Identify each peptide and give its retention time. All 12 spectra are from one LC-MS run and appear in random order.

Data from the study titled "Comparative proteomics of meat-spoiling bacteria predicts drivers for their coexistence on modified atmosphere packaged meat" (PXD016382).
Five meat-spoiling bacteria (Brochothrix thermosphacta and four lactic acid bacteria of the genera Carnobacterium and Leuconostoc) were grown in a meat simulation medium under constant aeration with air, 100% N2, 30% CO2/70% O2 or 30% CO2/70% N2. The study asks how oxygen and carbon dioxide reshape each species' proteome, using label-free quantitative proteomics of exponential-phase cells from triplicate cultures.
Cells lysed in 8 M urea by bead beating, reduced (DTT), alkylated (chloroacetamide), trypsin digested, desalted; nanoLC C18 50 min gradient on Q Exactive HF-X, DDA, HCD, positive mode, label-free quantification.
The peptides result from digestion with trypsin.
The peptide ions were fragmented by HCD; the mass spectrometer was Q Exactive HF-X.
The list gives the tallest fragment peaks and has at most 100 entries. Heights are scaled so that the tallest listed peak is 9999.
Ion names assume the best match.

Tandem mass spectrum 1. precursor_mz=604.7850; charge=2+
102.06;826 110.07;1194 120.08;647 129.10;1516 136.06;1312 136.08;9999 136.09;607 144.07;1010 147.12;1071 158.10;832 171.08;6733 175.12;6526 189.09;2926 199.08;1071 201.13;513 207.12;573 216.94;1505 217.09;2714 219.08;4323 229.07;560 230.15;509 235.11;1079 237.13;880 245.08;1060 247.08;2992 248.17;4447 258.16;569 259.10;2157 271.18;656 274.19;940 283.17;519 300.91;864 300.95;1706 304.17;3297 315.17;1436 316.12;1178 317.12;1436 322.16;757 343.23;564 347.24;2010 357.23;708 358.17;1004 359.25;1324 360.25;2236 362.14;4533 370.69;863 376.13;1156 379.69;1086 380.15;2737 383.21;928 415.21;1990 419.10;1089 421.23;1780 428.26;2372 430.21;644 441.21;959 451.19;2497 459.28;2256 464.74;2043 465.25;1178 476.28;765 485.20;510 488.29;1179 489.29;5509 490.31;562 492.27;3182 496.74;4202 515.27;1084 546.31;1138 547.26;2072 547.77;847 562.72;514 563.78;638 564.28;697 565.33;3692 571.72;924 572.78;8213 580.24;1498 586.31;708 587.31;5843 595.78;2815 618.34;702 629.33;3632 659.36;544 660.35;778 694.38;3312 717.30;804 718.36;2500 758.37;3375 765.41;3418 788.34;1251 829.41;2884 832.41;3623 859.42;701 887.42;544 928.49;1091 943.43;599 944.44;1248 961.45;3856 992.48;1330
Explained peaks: 136.08 (Imm-Y), 572.78 (precursor-CH4SO++), 175.12 (y1), 362.14 (b3-H2O), 496.74 (y8++), 565.33 (y5-CH4SO), 629.33 (y5), 765.41 (y7-CH4SO), 758.37 (y6), 694.38 (y6-CH4SO), 492.27 (y4), 189.09 (a2), 829.41 (y7), 595.78 (precursor-H2O++), 380.15 (b3), 217.09 (b2), 451.19 (b4), 428.26 (y4-CH4SO), 547.26 (y9++), 464.74 (y8-CH4SO++), 415.21 (y7++), 421.23 (y3), 580.24 (b5), 315.17 (y5++), 992.48 (y8), 788.34 (b7), 110.07 (Imm-H), 379.69 (y6++), 199.08 (b2-H2O), 383.21 (y7-CH4SO++), 370.69 (y6-H2O++), 158.10 (y1-NH3), 102.06 (Imm-E), 717.30 (b6), 322.16 (y2), 357.23 (y3-CH4SO), 258.16 (y2-CH4SO), 887.42 (b8), 283.17 (y5-CH4SO++)
Ranked matches:
- DTYAEHAVM[Oxidation]R (fairly confident, 90%)
Recorded at 27.0 min

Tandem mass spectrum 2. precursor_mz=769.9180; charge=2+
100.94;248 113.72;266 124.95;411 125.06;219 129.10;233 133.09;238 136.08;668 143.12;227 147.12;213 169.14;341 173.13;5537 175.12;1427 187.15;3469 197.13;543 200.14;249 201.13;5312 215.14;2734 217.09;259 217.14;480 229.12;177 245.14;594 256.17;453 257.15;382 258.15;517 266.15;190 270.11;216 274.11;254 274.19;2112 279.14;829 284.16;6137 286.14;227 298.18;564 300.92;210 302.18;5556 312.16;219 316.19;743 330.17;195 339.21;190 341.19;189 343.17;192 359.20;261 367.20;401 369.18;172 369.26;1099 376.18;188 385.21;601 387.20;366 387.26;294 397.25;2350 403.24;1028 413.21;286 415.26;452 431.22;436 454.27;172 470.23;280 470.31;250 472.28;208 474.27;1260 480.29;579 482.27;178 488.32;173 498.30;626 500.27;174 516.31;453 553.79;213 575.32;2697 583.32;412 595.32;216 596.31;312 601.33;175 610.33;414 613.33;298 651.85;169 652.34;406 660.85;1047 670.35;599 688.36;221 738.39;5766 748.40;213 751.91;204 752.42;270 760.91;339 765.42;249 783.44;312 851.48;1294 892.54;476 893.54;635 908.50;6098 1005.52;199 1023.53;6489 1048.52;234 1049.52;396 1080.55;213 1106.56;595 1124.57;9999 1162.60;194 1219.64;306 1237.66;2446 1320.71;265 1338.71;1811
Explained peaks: 1124.57 (y10), 1023.53 (y9), 284.16 (b3-H2O), 908.50 (y8), 738.39 (y6), 302.18 (b3), 173.13 (a2), 201.13 (b2), 187.15 (int. LT-CO), 215.14 (int. LT), 575.32 (y5), 1237.66 (y11), 397.25 (b4-H2O), 274.19 (y2), 1338.71 (y12), 175.12 (y1), 851.48 (y7), 474.27 (y4), 660.85 (y12-H2O++), 403.24 (y3), 316.19 (int. TLT), 136.08 (Imm-Y), 498.30 (b5-H2O), 670.35 (b7-H2O), 1106.56 (y10-H2O), 298.18 (int. TLT-H2O), 197.13 (int. LT-H2O), 516.31 (b5), 415.26 (b4), 431.22 (int. TLTD), 610.33 (y11-H2O++), 387.20 (int. LTDG), 760.91 (precursor-H2O++), 783.44 (b8-H2O), 1219.64 (y11-H2O), 613.33 (b6-H2O), 1320.71 (y12-H2O), 217.09 (int. TD), 274.11 (int. TDG), 286.14 (int. DGL), 688.36 (b7), 312.16 (int. LTD-H2O), 553.79 (y10-H2O++), 1005.52 (y9-H2O), 330.17 (int. LTD), 229.12 (int. EV), 488.32 (a5)
Ranked matches:
- SLTLTDGLYTAEVR (confident, 99%)
Recorded at 52.8 min

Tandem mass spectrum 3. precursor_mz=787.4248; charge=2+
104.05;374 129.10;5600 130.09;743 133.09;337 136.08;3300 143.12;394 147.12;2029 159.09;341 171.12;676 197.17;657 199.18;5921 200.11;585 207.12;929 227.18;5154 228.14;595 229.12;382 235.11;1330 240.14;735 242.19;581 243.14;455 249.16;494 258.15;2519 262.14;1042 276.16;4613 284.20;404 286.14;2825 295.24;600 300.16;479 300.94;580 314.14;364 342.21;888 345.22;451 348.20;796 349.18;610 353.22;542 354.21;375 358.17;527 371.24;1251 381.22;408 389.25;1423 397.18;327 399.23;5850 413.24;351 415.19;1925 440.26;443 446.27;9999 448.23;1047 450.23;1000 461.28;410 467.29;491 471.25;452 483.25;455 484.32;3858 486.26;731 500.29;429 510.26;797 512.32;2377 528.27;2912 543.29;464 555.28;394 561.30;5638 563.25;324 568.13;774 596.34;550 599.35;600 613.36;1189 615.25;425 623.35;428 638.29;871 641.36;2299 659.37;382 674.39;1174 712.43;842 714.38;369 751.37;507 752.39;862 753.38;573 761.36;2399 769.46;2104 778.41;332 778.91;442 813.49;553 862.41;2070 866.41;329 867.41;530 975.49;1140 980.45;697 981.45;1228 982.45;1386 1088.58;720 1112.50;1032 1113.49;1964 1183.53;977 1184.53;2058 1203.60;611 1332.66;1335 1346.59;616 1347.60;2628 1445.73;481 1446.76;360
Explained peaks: 129.10 (y1-H2O), 761.36 (y6), 862.41 (y7), 147.12 (y1), 1332.66 (y11), 371.24 (b3), 975.49 (y8), 448.23 (y3), 262.14 (y2), 712.43 (b6), 130.09 (y1-NH3), 486.26 (b4), 1088.58 (y9), 1203.60 (y10), 599.35 (b5), 242.19 (b2), 813.49 (b7), 353.22 (b3-H2O), 1445.73 (y12), 778.91 (precursor-NH3++), 354.21 (b3-NH3), 159.09 (Imm-W), 778.41 (precursor-H2O++), 563.25 (y4)
Ranked matches:
- KIEDLITPTDWDK (confident, 99%)
Probable co-eluting peptide: ILYAMNDLGMTSDK, 2+, precursor 786.38. Ions: 227.18 (b2), 349.18 (y3), 450.23 (y4), 461.28 (b4), 638.29 (y6), 980.45 (y9)
Recorded at 51.5 min

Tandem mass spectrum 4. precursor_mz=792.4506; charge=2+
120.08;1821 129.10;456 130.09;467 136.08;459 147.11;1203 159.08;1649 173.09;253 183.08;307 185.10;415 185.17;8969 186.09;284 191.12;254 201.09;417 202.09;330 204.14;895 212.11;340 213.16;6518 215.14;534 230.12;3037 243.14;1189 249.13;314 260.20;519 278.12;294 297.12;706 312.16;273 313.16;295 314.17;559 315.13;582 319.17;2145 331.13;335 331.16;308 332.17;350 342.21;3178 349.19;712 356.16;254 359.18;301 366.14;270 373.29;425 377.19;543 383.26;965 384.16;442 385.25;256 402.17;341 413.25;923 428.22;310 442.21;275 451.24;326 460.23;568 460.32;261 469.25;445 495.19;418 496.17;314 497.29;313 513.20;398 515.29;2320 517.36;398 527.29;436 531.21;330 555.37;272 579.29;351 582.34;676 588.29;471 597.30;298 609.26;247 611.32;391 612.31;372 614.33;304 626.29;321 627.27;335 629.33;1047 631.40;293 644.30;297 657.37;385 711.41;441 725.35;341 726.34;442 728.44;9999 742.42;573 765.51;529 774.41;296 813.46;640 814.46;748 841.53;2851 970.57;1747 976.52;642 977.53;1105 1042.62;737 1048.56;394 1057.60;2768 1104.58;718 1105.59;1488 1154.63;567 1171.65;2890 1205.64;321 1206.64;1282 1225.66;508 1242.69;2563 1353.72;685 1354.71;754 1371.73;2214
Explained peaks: 728.44 (y7), 185.17 (a2), 213.16 (b2), 342.21 (b3), 1171.65 (y11), 841.53 (y8), 1057.60 (y10), 1242.69 (y12), 1371.73 (y13), 970.57 (y9), 147.11 (y1), 243.14 (int. IE), 413.25 (b4), 1354.71 (y13-NH3), 297.12 (int. EAN-H2O), 1353.72 (y13-H2O), 582.34 (int. PNGSLI), 315.13 (int. EAN), 1154.63 (y11-NH3), 314.17 (int. IEA), 215.14 (int. IE-CO), 260.20 (y2), 1225.66 (y12-NH3), 130.09 (y1-NH3), 129.10 (y1-H2O), 469.25 (int. PNGSL), 726.34 (b7-NH3), 711.41 (y7-NH3), 527.29 (b5), 373.29 (y3), 201.09 (int. EA), 402.17 (int. EANS), 725.35 (b7-H2O), 212.11 (int. PN), 331.13 (int. NSE), 202.09 (int. NS), 428.22 (int. IEAN), 183.08 (int. EA-H2O), 614.33 (b6), 597.30 (b6-NH3), 186.09 (int. AN), 460.32 (y4), 385.25 (a4), 356.16 (int. PNGS), 173.09 (int. EA-CO)
Ranked matches:
- VIEANSELPNGSLIK (confident, 99%)
Recorded at 46.9 min

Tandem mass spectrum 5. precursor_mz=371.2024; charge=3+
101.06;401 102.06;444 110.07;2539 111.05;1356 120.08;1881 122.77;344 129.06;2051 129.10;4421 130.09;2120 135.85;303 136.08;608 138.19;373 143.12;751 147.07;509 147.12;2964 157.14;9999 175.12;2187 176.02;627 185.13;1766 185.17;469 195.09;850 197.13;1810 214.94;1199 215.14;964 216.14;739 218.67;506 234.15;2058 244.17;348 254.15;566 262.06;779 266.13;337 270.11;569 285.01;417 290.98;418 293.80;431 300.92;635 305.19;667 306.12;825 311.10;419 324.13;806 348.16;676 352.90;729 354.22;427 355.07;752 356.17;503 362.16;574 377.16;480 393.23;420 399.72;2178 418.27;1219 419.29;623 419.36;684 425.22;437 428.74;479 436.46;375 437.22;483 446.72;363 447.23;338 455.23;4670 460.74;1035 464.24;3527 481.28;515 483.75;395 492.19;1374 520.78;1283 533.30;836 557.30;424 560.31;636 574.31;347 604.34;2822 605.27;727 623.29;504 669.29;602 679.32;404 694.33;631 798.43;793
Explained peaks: 157.14 (a2), 455.23 (y9-H2O++), 129.10 (y1-H2O), 464.24 (y9++), 147.12 (y1), 604.34 (y6), 110.07 (Imm-H), 399.72 (y8++), 130.09 (y1-NH3), 234.15 (y2), 185.13 (b2), 520.78 (y10++), 418.27 (y4), 195.09 (int. GH), 533.30 (y5), 306.12 (int. EGH-H2O), 324.13 (int. EGH), 798.43 (y8), 216.14 (y2-H2O), 305.19 (y3), 694.33 (b7), 437.22 (int. LEGH), 102.06 (Imm-E), 266.13 (int. GHA)
Ranked matches:
- ALEGHADLASK (confident, 99%)
Recorded at 28.0 min

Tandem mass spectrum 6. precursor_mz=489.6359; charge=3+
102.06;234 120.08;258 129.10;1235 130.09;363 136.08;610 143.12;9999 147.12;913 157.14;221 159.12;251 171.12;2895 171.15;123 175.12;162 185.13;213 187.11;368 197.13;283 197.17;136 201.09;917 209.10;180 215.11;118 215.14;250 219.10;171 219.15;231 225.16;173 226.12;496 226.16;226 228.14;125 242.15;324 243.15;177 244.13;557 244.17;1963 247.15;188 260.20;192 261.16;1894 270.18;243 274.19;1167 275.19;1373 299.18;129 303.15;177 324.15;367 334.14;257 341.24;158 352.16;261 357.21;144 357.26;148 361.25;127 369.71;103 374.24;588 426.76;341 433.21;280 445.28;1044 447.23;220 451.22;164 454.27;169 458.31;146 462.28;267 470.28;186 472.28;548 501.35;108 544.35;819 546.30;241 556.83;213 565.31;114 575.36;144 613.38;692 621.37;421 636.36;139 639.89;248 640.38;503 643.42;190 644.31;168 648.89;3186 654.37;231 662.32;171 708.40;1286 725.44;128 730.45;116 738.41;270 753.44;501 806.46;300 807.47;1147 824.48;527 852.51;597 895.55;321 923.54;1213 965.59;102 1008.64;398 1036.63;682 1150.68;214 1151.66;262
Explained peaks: 143.12 (a2), 648.89 (y12++), 171.12 (b2), 261.16 (y2), 129.10 (y1-H2O), 923.54 (b9), 445.28 (y4), 147.12 (y1), 544.35 (y5), 613.38 (y11++), 374.24 (y3), 244.13 (y2-NH3), 824.48 (b8), 640.38 (b6), 187.11 (int. SV), 130.09 (y1-NH3), 242.15 (b3), 895.55 (a9), 806.46 (b8-H2O), 462.28 (b9++), 159.12 (int. SV-CO), 639.89 (y12-H2O++), 270.18 (int. VVA), 102.06 (Imm-E), 157.14 (int. IA-CO), 185.13 (int. IA), 556.83 (y10++), 643.42 (y6), 243.15 (y2-H2O), 454.27 (int. PSVVA), 341.24 (int. ALR), 299.18 (int. AIN), 228.14 (int. IN), 730.45 (y7)
Ranked matches:
- GIALREPSVVAINK (confident, 99%)
Recorded at 44.4 min

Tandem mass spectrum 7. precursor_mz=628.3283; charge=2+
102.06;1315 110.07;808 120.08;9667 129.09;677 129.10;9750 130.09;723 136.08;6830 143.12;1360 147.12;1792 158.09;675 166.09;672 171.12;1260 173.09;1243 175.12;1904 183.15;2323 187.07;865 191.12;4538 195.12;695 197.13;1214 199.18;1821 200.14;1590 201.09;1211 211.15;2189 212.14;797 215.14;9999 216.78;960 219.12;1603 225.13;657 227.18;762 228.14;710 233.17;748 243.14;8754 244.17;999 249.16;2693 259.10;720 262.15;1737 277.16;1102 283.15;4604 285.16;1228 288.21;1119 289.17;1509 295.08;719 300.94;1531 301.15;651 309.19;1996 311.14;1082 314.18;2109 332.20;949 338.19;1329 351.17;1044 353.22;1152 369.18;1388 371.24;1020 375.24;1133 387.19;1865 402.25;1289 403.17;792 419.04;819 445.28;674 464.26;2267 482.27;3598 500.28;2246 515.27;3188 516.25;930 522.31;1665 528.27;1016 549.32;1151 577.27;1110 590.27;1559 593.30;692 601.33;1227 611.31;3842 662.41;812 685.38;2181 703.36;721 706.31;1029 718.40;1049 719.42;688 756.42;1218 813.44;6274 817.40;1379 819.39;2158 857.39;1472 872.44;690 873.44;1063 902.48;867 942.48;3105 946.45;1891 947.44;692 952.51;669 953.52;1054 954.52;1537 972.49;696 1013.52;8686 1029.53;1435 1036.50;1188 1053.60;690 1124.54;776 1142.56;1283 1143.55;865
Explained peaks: 215.14 (a2), 120.08 (Imm-F), 243.14 (b2), 1013.52 (y9), 136.08 (Imm-Y), 813.44 (y7), 942.48 (y8), 685.38 (y5), 314.18 (b3), 175.12 (y1), 262.15 (y2), 522.31 (y4), 102.06 (Imm-E), 1142.56 (y10), 756.42 (y6), 375.24 (y3), 158.09 (y1-NH3), 225.13 (b2-H2O)
Ranked matches:
- LEAEGAYFLSR (confident, 99%)
Recorded at 48.7 min

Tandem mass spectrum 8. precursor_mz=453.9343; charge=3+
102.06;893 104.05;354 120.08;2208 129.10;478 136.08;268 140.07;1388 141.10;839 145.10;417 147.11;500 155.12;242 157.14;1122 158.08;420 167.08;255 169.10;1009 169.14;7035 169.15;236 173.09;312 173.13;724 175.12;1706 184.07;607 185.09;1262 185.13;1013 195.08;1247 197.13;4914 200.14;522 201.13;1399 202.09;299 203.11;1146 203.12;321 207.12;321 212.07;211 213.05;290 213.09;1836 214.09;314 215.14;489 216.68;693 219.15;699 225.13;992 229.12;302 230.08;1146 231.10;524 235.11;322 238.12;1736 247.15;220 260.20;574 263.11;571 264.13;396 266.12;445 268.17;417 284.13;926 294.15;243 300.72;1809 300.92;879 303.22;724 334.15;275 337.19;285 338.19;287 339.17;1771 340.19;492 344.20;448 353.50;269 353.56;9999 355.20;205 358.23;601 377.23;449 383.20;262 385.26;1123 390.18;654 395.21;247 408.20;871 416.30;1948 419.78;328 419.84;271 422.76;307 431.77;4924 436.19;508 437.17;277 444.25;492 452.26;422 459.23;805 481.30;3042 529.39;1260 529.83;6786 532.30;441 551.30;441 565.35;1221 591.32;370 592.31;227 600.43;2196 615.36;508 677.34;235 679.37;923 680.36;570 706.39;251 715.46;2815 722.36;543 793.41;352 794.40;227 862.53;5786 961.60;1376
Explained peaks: 353.56 (y9+++), 169.14 (int. PV-CO), 529.83 (y9++), 862.53 (y7), 431.77 (y7++), 197.13 (int. PV), 481.30 (y8++), 715.46 (y6), 120.08 (Imm-F), 600.43 (y5), 416.30 (y3), 213.09 (b2-H2O), 300.72 (y5++), 175.12 (y1), 961.60 (y8), 529.39 (y4), 565.35 (y10++), 203.11 (a2), 157.14 (int. AL-CO), 185.13 (int. AL), 169.10 (int. AP), 284.13 (b3-H2O), 102.06 (a1), 141.10 (int. AP-CO), 459.23 (int. PVFD), 303.22 (y2), 219.15 (int. VF-CO), 358.23 (y6++), 263.11 (int. FD), 231.10 (b2), 200.14 (y3-NH3++), 377.23 (y10+++), 145.10 (int. TA-CO), 268.17 (int. APV), 235.11 (int. FD-CO), 214.09 (b2-H2O 13C), 173.09 (int. TA), 422.76 (y7-H2O++), 334.15 (int. FDA), 247.15 (int. VF)
Ranked matches:
- ETAPVFDALLKR (confident, 99%)
Recorded at 52.8 min

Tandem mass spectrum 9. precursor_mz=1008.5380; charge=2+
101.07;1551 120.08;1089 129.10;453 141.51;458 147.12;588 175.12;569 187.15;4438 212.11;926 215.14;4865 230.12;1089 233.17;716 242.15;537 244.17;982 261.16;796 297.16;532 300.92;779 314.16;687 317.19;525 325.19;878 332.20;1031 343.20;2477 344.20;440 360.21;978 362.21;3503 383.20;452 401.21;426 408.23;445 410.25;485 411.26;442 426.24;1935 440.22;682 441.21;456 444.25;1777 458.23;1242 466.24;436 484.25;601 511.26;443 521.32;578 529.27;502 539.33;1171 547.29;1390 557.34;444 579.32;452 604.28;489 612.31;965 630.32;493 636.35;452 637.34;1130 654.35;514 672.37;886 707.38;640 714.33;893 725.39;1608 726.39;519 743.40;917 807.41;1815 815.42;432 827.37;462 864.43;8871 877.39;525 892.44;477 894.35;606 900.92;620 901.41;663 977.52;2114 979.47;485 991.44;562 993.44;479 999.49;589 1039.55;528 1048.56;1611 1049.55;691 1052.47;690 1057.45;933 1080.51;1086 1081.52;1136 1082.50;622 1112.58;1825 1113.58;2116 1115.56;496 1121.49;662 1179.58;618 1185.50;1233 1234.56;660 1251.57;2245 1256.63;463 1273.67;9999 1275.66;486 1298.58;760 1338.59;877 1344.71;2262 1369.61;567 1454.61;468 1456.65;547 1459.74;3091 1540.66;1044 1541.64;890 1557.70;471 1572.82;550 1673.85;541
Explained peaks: 1273.67 (y12), 864.43 (y8), 215.14 (b2), 187.15 (a2), 1459.74 (y14), 343.20 (b3), 1344.71 (y13), 977.52 (y9), 426.24 (b4-H2O), 807.41 (y7), 444.25 (b4), 1048.56 (y10), 725.39 (b7-H2O), 101.07 (Imm-Q), 547.29 (y5), 458.23 (int. QTLD), 539.33 (b5-H2O), 637.34 (y12++), 230.12 (int. QT), 332.20 (y3), 212.11 (int. QT-H2O), 743.40 (b7), 672.37 (b6), 325.19 (b3-H2O), 147.12 (y1), 1572.82 (y15), 242.15 (int. IQ), 297.16 (int. APQ), 1039.55 (b10), 726.39 (b7-NH3), 654.35 (b6-H2O), 410.25 (int. PQAI), 1256.63 (y12-NH3), 129.10 (y1-H2O), 557.34 (b5), 401.21 (int. TLDA)
Ranked matches:
- TIQTLDAPQAIGPYSQGQK (confident, 99%)
Probable co-eluting peptide: TLFLSDSPYNYSNNHDK, 2+, precursor 1007.98. Ions: 362.21 (b3), 714.33 (y6), 877.39 (y7), 991.44 (y8), 1338.59 (y11), 1540.66 (y13)
Recorded at 46.1 min

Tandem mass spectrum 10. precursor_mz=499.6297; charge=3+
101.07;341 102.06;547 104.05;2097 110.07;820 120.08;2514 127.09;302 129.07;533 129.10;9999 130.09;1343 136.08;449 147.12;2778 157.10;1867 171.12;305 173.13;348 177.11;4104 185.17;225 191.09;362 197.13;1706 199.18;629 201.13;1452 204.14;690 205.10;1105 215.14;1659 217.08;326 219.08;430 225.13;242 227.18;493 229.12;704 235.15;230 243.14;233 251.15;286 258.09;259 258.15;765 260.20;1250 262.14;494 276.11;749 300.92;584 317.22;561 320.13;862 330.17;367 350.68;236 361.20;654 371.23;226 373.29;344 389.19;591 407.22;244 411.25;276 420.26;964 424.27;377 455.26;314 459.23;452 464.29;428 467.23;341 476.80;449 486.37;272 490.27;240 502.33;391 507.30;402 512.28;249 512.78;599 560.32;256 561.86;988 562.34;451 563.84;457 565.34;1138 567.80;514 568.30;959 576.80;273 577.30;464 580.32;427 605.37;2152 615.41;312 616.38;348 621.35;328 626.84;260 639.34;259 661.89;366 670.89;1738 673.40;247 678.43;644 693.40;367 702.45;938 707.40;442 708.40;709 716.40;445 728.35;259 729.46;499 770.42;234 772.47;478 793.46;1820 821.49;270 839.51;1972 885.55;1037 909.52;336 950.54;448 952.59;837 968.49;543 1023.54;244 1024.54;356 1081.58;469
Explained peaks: 129.10 (a2), 147.12 (y1), 605.37 (y11++), 104.05 (Imm-M), 839.51 (y7), 157.10 (b2), 670.89 (y12++), 215.14 (int. EL-CO), 130.09 (y1-NH3), 260.20 (y2), 561.86 (y10++), 420.26 (y7++), 702.45 (y6), 952.59 (y8), 110.07 (Imm-H), 258.15 (int. SGL), 276.11 (int. MSG), 199.18 (int. LI-CO), 389.19 (int. MSGL), 102.06 (Imm-E), 227.18 (int. LI), 476.80 (y8++), 219.08 (int. MS), 330.17 (int. SEL), 661.89 (y12-H2O++), 191.09 (int. MS-CO), 373.29 (y3), 467.23 (int. IHSE), 217.08 (int. SE), 615.41 (y5), 171.12 (int. GL), 251.15 (int. IH), 486.37 (y4), 258.09 (int. MSG-H2O), 225.13 (int. EL-H2O), 243.14 (int. EL), 371.23 (int. SGLI)
Ranked matches:
- GVMSGLIHSELLLK (confident, 99%)
Recorded at 55.4 min

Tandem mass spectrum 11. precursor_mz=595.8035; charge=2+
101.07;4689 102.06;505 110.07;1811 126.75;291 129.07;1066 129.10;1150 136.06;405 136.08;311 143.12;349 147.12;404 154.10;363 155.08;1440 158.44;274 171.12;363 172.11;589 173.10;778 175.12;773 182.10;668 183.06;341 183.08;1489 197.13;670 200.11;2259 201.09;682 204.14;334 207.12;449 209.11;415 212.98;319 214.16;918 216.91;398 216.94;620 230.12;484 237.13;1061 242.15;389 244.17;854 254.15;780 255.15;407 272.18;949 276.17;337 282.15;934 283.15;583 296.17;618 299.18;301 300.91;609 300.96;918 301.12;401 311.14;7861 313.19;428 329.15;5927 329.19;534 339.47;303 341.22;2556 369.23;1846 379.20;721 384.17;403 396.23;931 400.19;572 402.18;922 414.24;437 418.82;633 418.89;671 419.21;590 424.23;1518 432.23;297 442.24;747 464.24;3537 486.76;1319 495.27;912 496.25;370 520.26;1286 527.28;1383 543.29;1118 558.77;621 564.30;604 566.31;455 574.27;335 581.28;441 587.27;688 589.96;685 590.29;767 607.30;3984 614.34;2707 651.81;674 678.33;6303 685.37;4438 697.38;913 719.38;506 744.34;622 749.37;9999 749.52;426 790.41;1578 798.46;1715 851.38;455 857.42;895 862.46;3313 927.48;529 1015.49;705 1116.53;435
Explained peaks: 749.37 (y7), 311.14 (b3-H2O), 678.33 (y6), 329.15 (b3), 101.07 (Imm-Q), 685.37 (y7-CH4SO), 607.30 (y5), 862.46 (y8), 614.34 (y6-CH4SO), 200.11 (int. AQ), 798.46 (y8-CH4SO), 424.23 (b4-H2O), 183.08 (b2-H2O), 486.76 (y9-H2O++), 520.26 (y4), 543.29 (y5-CH4SO), 272.18 (y2), 402.18 (y3-NH3), 214.16 (int. QI-CO), 495.27 (b5-H2O), 173.10 (a2), 175.12 (y1), 442.24 (b4), 201.09 (b2), 419.21 (y3), 172.11 (int. AQ-CO), 102.06 (a1), 230.12 (int. AAS), 414.24 (a4), 313.19 (int. AQI), 255.15 (y2-NH3), 242.15 (int. QI), 496.25 (b5-NH3)
Ranked matches:
- EAQIAASTM[Oxidation]PR (confident, 99%)
Probable co-eluting peptide: TYHATYNPPK, 2+, precursor 596.30. Ions: 147.12 (y1), 244.17 (y2), 341.22 (y3), 574.27 (b5), 851.38 (b7), 927.48 (y8)
Recorded at 28.1 min

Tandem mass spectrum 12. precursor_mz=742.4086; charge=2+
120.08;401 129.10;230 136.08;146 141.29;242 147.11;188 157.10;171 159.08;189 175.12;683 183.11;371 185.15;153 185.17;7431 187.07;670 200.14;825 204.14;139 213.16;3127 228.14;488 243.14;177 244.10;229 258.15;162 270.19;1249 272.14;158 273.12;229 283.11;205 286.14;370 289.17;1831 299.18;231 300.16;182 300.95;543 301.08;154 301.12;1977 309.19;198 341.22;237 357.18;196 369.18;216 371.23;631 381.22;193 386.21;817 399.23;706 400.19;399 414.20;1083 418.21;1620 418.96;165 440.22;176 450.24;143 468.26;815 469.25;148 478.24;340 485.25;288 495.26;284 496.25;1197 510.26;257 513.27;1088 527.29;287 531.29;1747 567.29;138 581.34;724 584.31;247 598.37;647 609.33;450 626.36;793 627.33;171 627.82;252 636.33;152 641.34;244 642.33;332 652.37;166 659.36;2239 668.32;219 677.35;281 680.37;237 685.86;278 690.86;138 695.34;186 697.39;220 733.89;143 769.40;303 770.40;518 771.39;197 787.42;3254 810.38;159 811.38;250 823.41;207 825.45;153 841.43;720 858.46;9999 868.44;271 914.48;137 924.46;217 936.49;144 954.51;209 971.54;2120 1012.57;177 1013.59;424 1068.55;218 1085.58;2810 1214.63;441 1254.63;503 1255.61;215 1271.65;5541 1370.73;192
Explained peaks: 858.46 (y7), 185.17 (a2), 1271.65 (y11), 787.42 (y6), 213.16 (b2), 1085.58 (y9), 659.36 (y5), 971.54 (y8), 301.12 (int. GEN), 289.17 (y2), 531.29 (y4), 418.21 (y3), 270.19 (b3), 496.25 (b5-NH3), 513.27 (b5), 414.20 (int. GENI), 200.14 (int. NI-CO), 626.36 (b6), 841.43 (y7-NH3), 399.23 (b4), 175.12 (y1), 187.07 (int. GE), 598.37 (a6), 371.23 (a4), 770.40 (y6-NH3), 1254.63 (y11-NH3), 228.14 (int. NI), 609.33 (b6-NH3), 1214.63 (y10), 400.19 (int. VGEN), 286.14 (int. VGE), 642.33 (y5-NH3), 769.40 (y6-H2O), 495.26 (b5-H2O), 677.35 (y12-NH3++), 685.86 (y12++), 627.82 (y11-NH3++), 641.34 (y5-H2O), 680.37 (b7-NH3), 299.18 (int. NIA), 129.10 (int. VG-CO), 244.10 (int. EN), 697.39 (b7), 1068.55 (y9-NH3), 954.51 (y8-NH3), 283.11 (int. GEN-H2O), 357.18 (int. ENI), 381.22 (b4-H2O), 1370.73 (y12), 159.08 (int. GE-CO), 243.14 (int. LE), 157.10 (int. VG), 272.14 (y2-NH3), 636.33 (y11++), 936.49 (b9-NH3), 733.89 (precursor-NH3++)
Ranked matches:
- LVGENIAQQLENR (confident, 99%)
Recorded at 49.2 min